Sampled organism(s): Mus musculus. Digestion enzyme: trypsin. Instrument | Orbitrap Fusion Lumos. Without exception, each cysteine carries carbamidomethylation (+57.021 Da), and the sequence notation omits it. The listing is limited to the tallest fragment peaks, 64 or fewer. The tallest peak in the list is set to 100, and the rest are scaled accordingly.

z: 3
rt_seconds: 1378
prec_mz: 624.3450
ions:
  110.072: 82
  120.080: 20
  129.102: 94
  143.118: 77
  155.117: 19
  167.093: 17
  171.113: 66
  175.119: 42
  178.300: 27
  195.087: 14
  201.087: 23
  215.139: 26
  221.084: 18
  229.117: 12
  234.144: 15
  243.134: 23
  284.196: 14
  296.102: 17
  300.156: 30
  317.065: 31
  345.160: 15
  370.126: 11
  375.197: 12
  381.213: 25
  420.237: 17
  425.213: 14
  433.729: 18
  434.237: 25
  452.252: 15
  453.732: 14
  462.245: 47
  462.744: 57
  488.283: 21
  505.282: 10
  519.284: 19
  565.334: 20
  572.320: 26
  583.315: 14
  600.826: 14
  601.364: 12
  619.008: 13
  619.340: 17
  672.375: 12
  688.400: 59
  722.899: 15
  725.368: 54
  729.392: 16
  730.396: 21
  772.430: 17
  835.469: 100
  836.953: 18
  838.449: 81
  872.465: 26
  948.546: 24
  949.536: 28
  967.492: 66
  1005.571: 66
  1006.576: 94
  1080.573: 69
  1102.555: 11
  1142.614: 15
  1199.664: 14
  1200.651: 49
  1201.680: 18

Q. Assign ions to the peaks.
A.
m/z 175.119: y1
m/z 375.197: y3
m/z 488.283: y4
m/z 601.364: y5
m/z 688.400: y6
m/z 835.469: y7
m/z 948.546: y8
m/z 1005.571: y9
m/z 1142.614: y10
m/z 1199.664: y11
m/z 672.375: b6
m/z 729.392: b7
m/z 433.729: b8^2+
m/z 462.245: b9^2+
m/z 425.213: b8-NH3^2+
m/z 453.732: b9-NH3^2+
m/z 583.315: b11-H2O^2+
m/z 300.156: internal-AEV
m/z 110.072: H immonium
m/z 120.080: F immonium

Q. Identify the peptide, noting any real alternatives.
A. {"KAEVMLGHGLFSLLAER": 0.99}

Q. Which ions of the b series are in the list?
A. b6, b7, b8 and b9.